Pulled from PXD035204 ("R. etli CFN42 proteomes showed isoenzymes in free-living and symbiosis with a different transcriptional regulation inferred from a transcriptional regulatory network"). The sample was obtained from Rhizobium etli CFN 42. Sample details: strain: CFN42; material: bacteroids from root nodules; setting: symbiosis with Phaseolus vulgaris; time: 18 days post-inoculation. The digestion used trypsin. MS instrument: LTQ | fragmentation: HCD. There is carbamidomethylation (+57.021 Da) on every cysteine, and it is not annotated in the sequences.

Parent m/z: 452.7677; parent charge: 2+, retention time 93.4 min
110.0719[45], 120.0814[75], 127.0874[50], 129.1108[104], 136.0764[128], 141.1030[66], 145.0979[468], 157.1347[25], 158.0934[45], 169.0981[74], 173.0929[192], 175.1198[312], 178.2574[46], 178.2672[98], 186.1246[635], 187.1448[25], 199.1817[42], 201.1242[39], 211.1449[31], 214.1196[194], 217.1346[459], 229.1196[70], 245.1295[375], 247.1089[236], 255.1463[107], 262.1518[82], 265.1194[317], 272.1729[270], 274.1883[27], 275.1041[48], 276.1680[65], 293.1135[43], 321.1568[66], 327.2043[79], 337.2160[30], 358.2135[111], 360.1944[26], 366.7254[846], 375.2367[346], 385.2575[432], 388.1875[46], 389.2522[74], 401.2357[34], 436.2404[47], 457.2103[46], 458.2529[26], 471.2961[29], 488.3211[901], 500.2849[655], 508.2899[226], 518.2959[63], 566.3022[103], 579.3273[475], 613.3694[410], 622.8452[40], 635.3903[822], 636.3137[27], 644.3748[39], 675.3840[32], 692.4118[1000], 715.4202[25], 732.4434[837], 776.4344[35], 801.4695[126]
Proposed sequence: TAPFILSR
Confidence: almost certain, 99%
PTMs: none; Elemental formula: C42H69N11O11; Monoisotopic mass: 903.5178 Da; Mass error: +3.4 ppm; Intensity explained: 40%; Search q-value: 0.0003; From protein: Beta-1,2-glucan production associated transmembrane protein (ndvB, Q2K345); Position in protein: 2206-2213; Organism: Rhizobium etli; Order not fixed by the main ion series: T1-A2
Peak identities: y1 = 175.1198, y2 = 262.1518, y3 = 375.2367, y4 = 488.3211, y5 = 635.3903, y6 = 732.4434, y6^2+ = 366.7254, b2 = 173.0929, y1-17 = 158.0934, y3-17 = 358.2135, y4-17 = 471.2961, y6-17 = 715.4202, a2 = 145.0979, Imm-F = 120.0814
Likely interfering peptide: EYLDLPR, charge 2, m/z 453.24; its peaks: y2 = 272.1729, b2 = 293.1135, y3 = 385.2575, y4 = 500.2849, y5 = 613.3694, y6 = 776.4344